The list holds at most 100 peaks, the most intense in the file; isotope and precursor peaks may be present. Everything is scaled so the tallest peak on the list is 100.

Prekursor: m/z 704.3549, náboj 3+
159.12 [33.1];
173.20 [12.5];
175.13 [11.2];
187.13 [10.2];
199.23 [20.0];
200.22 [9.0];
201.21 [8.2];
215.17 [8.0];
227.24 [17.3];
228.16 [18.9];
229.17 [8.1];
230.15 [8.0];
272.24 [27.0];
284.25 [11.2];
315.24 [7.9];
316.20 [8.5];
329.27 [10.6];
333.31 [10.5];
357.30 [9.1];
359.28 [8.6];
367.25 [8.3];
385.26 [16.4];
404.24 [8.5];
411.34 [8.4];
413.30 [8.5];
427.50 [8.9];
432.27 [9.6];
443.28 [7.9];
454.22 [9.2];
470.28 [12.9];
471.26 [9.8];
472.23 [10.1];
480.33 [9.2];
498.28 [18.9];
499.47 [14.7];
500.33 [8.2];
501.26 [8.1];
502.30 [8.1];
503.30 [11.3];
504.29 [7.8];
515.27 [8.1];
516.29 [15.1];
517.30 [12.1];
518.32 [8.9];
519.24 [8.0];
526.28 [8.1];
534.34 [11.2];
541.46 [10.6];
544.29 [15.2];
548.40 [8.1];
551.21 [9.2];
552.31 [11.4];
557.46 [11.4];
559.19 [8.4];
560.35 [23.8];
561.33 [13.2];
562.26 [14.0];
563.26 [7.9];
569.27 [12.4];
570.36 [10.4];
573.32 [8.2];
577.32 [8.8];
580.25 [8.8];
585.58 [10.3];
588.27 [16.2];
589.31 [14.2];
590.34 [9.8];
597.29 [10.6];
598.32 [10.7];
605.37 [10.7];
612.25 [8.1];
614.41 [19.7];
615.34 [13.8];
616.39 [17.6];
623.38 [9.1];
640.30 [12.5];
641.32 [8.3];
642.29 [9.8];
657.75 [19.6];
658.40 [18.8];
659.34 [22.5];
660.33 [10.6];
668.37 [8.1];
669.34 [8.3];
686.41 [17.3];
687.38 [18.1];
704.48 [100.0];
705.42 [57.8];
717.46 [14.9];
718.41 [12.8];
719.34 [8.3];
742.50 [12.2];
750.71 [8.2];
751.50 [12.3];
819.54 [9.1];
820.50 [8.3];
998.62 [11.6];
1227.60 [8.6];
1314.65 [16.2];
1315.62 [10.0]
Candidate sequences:
* LLTGLLWSGGN(deam)GSHEGVC(cam)PR (very high)
Elemental formula: C91H143N27O29S; Calculated mass: 2110.0266 Da; Share of listed intensity explained: 22%; Species: Trypanosoma brucei; Precursor neutral mass: 2110.043 Da
Ions assigned: y1 = 175.13, y2 = 272.24, y3 = 432.27, y5 = 588.27, y6 = 717.46, y6(2+) = 359.28, y12 = 1227.60, y12(2+) = 614.41, y13 = 1314.65, y13(2+) = 657.75, b2 = 227.24, b4 = 385.26, b4-18 = 367.25, b5-18 = 480.33, a2 = 199.23, a4 = 357.30, b11-18(2+) or y10-18(2+) = 548.40, y10(2+) or b11(2+) = 557.46, imm W = 159.12, y13+i = 1315.62

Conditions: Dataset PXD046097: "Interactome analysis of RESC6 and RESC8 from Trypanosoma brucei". Sample species: Trypanosoma brucei. The sample: strain: procyclic form 29-13; material: mitochondrial extract; extract: streptavidin pulldown of biotinylated proteins; genotype: RESC8-TurboID, RESC14 RNAi. Proteolysis was carried out with trypsin. Instrument and fragmentation method: Orbitrap Fusion Lumos, HCD. Low-resolution MS/MS; allow 0.5 m/z on fragment masses.